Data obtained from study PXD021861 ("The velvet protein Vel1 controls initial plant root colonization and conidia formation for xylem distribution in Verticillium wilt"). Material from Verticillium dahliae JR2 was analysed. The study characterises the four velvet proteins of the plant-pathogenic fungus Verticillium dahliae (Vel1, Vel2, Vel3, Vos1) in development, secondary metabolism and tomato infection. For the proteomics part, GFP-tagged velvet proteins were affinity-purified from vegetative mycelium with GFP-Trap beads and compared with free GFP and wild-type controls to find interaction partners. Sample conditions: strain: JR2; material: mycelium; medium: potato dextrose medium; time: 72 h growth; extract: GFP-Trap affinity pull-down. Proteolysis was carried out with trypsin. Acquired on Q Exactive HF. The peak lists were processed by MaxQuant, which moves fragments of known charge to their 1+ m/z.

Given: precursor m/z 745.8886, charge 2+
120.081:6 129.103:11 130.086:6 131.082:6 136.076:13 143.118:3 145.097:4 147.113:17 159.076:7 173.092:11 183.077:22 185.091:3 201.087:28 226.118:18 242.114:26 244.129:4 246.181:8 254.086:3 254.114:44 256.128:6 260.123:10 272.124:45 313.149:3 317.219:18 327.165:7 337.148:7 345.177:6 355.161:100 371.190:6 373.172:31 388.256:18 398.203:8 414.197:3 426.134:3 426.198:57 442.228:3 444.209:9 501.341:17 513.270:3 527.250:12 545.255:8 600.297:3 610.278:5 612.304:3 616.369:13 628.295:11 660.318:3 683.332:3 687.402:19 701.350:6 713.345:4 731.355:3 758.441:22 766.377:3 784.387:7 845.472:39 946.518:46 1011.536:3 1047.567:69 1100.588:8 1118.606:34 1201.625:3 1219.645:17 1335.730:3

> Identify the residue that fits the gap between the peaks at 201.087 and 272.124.
Difference 71.037, in line with alanine (A) (residue mass 71.037).

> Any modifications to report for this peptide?
Yes, record acetylation on the N-terminus.

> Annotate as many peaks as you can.
147.113 y1; 246.181 y2; 317.219 y3; 388.256 y4; 501.341 y5; 616.369 y6; 687.402 y7; 758.441 y8; 845.472 y9; 946.518 y10; 1047.567 y11; 1118.606 y12; 1219.645 y13; 201.087 b2; 272.124 b3; 373.172 b4; 444.209 b5; 545.255 b6; 129.103 y1-H2O; 130.086 y1-NH3; 1100.588 y12-H2O; 183.077 b2-H2O; 254.114 b3-H2O; 355.161 b4-H2O; 426.198 b5-H2O; 527.250 b6-H2O; 628.295 b7-H2O; 173.092 a2; 244.129 a3; 345.177 a4; 131.082 int(SA-CO); 159.076 int(SA); 242.114 int(SAT-H2O); 260.123 int(SAT); 371.190 int(AADL)

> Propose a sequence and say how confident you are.
[Acetyl]-ASATATTSAADLAAVK (near certain, 99%)